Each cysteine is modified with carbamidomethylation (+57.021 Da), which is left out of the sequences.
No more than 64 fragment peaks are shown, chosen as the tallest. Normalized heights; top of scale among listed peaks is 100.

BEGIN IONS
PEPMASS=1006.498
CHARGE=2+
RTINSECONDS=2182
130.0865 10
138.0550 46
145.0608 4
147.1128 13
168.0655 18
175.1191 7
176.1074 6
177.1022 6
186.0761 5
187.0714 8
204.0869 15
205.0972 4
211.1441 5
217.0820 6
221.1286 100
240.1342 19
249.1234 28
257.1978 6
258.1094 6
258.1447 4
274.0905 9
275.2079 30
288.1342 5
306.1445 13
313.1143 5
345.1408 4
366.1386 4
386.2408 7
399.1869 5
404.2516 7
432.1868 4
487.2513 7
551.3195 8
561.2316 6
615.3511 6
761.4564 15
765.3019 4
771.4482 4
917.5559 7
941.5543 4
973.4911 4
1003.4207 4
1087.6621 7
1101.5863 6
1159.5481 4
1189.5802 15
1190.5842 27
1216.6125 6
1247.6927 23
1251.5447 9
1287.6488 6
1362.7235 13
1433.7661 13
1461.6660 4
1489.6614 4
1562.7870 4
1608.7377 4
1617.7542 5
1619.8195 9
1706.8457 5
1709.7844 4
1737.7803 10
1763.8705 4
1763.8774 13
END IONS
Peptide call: TFGSGEADCGLRPLFEKK [firm]
Modifications: only the fixed ones; Molecular formula: C88H138N24O28S; Cleavages seen: 14 of 17; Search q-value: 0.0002; Taxon: Equus caballus; Neutral mass: 2010.981 Da; Order taken from the database: T1-F2, G10-L11, P13-L14
Peak labels:
147.1128	y1
275.2079	y2
404.2516	y3
551.3195	y4
761.4564	y6
917.5559	y7
1087.6621	y9
1247.6927	y10
1362.7235	y11
1433.7661	y12
1562.7870	y13
1619.8195	y14
1706.8457	y15
1763.8774	y16
249.1234	b2
306.1445	b3
765.3019	b8
1251.5447	b12
1461.6660	b14
1608.7377	b15
1737.7803	b16
130.0865	y1-NH3
257.1978	y2-H2O
386.2408	y3-H2O
615.3511	y10-H2O++
288.1342	b3-H2O
432.1868	b5-H2O
561.2316	b6-H2O
221.1286	a2
1709.7844	a16
145.0608	GS internal
177.1022	FG-CO internal
187.0714	GE internal
205.0972	FG internal
211.1441	PL internal
240.1342	EK-H2O internal
258.1094	GEA internal
258.1447	EK internal
345.1408	SGEA internal
487.2513	PLFE internal

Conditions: The sample originates from Equus caballus. The study profiles the equine synovial fluid proteome to find protein markers that separate septic from non-septic joint disease, and osteoarthritis from osteochondrosis. Synovial fluid from clinically diagnosed horses and from healthy abattoir joints was compared by label-free quantitative proteomics. The runs here cover the healthy, osteoarthritis and osteochondrosis groups. Recorded for this sample: material: synovial fluid; health: osteoarthritis; extract: ProteoMiner low-abundance protein enrichment, on-bead tryptic digest. Digestion enzyme: trypsin. Analysis was carried out on Q Exactive.